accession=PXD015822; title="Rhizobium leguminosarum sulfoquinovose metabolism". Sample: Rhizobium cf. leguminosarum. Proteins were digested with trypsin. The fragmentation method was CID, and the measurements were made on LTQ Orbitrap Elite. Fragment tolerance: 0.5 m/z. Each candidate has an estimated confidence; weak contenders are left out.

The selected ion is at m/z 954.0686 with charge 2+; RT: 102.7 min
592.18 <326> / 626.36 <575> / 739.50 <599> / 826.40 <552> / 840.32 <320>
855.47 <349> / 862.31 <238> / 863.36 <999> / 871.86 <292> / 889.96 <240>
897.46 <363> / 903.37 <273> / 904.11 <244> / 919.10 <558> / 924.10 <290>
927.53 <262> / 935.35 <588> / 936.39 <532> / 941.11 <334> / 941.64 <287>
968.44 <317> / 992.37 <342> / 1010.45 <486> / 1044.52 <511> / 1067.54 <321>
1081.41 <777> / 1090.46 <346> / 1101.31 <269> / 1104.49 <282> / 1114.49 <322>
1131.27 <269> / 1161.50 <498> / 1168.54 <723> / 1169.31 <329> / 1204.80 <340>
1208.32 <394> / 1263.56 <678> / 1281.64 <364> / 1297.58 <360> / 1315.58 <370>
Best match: GAAVAIASQAVAASIPVLAVK (fairly high, 90%)
Formula: C86H151N23O25 | Calculated monoisotopic mass: 1906.1251 Da | Precursor mass error: -1.3 ppm | Intensity explained: 34% | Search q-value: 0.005
Peak annotations:
626.36	y6
739.50	y7
826.40	y8
840.32	b10
889.96	y19(2+)
897.46	y9
968.44	y10
1010.45	b12
1067.54	y11
1081.41	b13
1168.54	b14
1281.64	b15